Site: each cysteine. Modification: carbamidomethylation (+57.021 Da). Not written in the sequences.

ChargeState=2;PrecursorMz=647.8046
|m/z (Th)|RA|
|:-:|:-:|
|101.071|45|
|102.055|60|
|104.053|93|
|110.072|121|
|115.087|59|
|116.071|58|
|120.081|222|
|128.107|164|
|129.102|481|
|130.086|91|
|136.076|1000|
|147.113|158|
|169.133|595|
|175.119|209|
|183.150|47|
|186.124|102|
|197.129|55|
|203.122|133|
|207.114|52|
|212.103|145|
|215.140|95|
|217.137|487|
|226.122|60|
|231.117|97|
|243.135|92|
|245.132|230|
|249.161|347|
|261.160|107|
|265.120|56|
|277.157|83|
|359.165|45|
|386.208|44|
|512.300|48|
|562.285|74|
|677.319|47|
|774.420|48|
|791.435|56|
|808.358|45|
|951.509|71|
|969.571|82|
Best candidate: LMIEMDGTE[+14.0157]NK
Estimated probability: 90%
Formula: C53H91N13O20S2; Mass error: +0.1 ppm; Cleavages seen: 6 of 10
Peak assignments: 217.137 -> a2, 129.102 -> y1-H2O, 245.132 -> b2, 147.113 -> y1, 261.160 -> y2, 104.053 -> imm(M), 130.086 -> y1-NH3, 562.285 -> y5, 102.055 -> imm(E), 677.319 -> y6, 808.358 -> y7, 386.208 -> y3-H2O

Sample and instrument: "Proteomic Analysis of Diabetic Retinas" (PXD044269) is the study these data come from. Sample source (organism): Mus musculus. Conditions of this sample: strain: C57BL/6J; material: retina; extract: global proteome (no glycan enrichment). Digest: trypsin. Recorded with HCD fragmentation (instrument: LTQ Orbitrap Velos).